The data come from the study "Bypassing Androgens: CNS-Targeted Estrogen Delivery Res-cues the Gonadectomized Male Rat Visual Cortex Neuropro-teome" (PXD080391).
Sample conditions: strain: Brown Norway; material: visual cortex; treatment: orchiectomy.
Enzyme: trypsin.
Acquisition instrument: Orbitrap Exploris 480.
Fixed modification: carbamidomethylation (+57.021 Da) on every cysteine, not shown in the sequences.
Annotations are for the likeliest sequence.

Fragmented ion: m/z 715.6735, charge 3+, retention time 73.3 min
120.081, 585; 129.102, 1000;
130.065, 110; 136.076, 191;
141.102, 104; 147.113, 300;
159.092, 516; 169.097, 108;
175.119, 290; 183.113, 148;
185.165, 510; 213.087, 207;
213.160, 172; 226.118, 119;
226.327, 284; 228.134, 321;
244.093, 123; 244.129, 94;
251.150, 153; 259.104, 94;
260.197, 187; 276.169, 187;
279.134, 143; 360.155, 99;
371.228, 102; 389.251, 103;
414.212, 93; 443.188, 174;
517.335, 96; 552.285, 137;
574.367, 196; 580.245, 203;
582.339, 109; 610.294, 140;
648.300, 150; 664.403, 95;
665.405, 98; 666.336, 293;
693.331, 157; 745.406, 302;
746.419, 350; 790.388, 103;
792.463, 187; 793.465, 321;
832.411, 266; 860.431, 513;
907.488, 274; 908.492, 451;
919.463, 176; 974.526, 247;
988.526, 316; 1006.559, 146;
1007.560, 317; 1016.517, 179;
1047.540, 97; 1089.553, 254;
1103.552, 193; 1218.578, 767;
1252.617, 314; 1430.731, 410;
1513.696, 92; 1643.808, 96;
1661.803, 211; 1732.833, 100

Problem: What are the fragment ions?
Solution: 120.081 is immonium F, 136.076 is immonium Y, 159.092 is immonium W, 175.119 is y1, 228.134 is b2, 276.169 is y2, 389.251 is y3, 414.212 is b3, 574.367 is y5, 746.419 is y7, 974.526 is y9, 1089.553 is y10, 1252.617 is y11, 1513.696 is y13

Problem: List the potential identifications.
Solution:
* LNWAFNM[+15.9949]YDLDGDGKITR: 0.99

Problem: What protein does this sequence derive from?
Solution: Visinin-like protein 1 (Vsnl1, P62762), residues 101 to 118.